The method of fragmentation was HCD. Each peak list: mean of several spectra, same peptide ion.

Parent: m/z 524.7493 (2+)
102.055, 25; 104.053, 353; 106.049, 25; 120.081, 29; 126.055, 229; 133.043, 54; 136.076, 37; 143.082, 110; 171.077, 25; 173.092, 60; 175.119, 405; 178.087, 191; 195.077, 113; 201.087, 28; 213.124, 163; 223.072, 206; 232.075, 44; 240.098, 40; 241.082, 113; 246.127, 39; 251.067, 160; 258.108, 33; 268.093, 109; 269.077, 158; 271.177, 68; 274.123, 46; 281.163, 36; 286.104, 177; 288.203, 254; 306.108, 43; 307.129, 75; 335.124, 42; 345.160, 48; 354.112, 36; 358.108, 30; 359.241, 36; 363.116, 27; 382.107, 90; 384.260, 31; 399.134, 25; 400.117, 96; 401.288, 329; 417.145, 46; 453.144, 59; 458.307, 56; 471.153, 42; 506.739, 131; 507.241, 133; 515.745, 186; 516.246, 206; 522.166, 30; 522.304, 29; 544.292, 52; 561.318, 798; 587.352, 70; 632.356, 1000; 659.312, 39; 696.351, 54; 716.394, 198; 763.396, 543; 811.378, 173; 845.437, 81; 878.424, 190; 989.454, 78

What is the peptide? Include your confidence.
(ac)-QDMAC(cam)LIR
Probability correct: 99%

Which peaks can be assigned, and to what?
y1 175.119, y2 288.203, y3 401.288, y4 561.318, y4++ 281.163, y5 632.356, y6 763.396, y7 878.424, b1 171.077, b2 286.104, b3 417.145, y2-NH3 271.177, y3-NH3 384.260, y4-NH3 544.292, b2-H2O 268.093, b2-NH3 269.077, b3-H2O 399.134, b3-NH3 400.117, b4-NH3 471.153, a1 143.082, a2 258.108, precursor-H2O++ 515.745, int(AC(cam)) 232.075, int(C(cam)L-CO) 246.127, int(C(cam)L) 274.123, int(AC(cam)L) 345.160, int(MAC(cam)) 363.116, immonium M 104.053, immonium C(cam) 133.043, precursor-H2O++ isotope 516.246

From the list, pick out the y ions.
y1, y2, y3, y4, y5, y6 and y7.

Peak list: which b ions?
b1, b2 and b3.

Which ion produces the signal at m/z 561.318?
The m/z 561.318 peak is y4, meaning the last 4 residues (CLIR), charge 1+.